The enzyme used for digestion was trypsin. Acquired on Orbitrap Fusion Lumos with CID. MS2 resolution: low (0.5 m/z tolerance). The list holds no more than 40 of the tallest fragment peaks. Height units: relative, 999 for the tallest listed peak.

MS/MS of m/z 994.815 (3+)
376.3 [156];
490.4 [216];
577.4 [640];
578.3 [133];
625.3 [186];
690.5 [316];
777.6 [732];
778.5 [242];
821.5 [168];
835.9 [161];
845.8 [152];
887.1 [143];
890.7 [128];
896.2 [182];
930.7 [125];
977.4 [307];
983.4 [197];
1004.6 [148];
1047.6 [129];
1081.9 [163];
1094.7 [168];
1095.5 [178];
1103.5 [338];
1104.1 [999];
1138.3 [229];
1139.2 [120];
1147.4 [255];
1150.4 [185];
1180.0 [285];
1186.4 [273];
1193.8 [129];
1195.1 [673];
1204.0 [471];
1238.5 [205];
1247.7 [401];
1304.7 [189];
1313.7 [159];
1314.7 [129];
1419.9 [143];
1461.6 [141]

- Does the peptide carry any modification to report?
  Yes. Modification list: a TMT 6/10/11-plex tag on K24.

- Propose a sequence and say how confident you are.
  1) HQDDEPVNSQYFQTTSTNLSLSNK(tmt) (prob. 0.99)

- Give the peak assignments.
  376.3: y1; 490.4: y2; 577.4: y3; 690.5: y4; 777.6: y5; 890.7: y6; 1004.6: y7; 835.9: y13++; 1081.9: y17++; 1180.0: y19++; 625.3: b5; 821.5: b7; 1150.4: b10; 1313.7: b11; 845.8: b14++; 896.2: b15++; 1103.5: b19++; 1147.4: b20++; 1204.0: b21++; 887.1: b15-H2O++; 1094.7: b19-H2O++; 578.3: y3 isotope; 778.5: y5 isotope; 1314.7: b11 isotope

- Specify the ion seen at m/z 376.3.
  For m/z 376.3, the assignment is y1: the last residue (K), charge 1+.

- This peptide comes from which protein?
  RPA-related protein RADX (RADX, Q6NSI4), residues 601 to 624.

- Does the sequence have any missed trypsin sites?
  No.